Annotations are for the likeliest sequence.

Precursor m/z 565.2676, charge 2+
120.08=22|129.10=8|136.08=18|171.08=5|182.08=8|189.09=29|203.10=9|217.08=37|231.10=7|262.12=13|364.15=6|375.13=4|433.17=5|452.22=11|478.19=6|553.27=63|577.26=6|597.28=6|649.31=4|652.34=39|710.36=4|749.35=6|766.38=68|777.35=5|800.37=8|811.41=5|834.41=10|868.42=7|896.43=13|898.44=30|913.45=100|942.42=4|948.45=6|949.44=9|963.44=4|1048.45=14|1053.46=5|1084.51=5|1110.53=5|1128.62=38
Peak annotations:
| m/z | ion |
|---|---|
| 120.08 | immonium F |
| 136.08 | immonium Y |
| 182.08 | y1 |
| 189.09 | a2 |
| 217.08 | b2 |
| 262.12 | internal-FN |
| 364.15 | b3 |
| 452.22 | y3 |
| 478.19 | b4 |
| 553.27 | y4 |
| 577.26 | b5 |
| 652.34 | y5 |
| 749.35 | y6-NH3 |
| 766.38 | y6 |
| 834.41 | b7 |
| 896.43 | y7-NH3 |
| 913.45 | y7 |
| 948.45 | b8 |
Sequence: SEFNVTRNY
P(correct): 99%
PTMs: none | Precursor mass error: +0.6 ppm | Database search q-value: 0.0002 | Protein: Lon protease homolog, mitochondrial (LONP1, P36776) | Position in protein: 453-461 | Species: Homo sapiens | Neutral mass: 1128.521 Da

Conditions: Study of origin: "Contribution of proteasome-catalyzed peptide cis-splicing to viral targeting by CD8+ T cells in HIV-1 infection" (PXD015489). The sample was obtained from Homo sapiens. Sample conditions: strain: C8166; material: T cell line cells; treatment: uninfected; extract: HLA class I-bound peptides (W6/32 immunoprecipitation). Digestion: none; peptides measured without protease treatment. The experiment used Orbitrap Fusion Lumos as its mass spectrometer.